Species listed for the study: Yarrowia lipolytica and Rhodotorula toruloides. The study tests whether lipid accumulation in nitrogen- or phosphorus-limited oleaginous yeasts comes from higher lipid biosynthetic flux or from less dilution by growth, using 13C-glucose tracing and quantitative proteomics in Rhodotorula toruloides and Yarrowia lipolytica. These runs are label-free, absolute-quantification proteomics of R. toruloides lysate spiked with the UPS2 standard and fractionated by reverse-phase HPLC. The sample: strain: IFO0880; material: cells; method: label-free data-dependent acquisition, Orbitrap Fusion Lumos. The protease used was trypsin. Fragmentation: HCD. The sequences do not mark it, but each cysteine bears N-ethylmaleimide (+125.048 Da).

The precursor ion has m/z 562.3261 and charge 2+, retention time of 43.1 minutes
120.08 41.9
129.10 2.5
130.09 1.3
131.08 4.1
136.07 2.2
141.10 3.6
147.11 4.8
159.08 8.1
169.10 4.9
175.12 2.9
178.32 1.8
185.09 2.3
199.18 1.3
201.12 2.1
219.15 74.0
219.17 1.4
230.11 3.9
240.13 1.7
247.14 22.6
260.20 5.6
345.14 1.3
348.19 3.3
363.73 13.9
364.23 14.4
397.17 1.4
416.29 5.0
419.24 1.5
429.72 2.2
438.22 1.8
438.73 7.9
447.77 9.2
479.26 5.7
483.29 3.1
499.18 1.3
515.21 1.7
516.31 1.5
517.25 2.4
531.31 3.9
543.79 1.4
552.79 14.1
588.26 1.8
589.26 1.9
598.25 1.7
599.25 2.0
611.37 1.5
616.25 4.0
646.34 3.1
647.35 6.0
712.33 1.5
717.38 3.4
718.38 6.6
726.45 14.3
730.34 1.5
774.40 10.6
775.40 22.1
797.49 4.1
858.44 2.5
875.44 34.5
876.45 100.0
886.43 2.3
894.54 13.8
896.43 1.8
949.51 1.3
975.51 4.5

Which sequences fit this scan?
SAAPAPIAGAGLK (prob. 0.99)

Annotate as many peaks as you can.
y1-H2O+	129.10
y1-NH3+	130.09
a2+	131.08
y1+	147.11
b2+	159.08
b3+	230.11
y2+	260.20
y8++	363.73
y10++	447.77
y11++	483.29
y6+	516.31
b9-H2O+	718.38
y8+	726.45
y9+	797.49
y10+	894.54

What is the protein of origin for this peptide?
Peptidyl-prolyl cis-trans isomerase-like 2 (Rt10032_c06g2907, A0A511KET8, Rhodotorula toruloides), residues 520 to 532 (other genes whose proteins hold it: 1).

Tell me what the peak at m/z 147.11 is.
m/z 147.11: y1+, the last residue (K), charge 1+.

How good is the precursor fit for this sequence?
m/z (calc) = 562.3271; error = -1.8 ppm.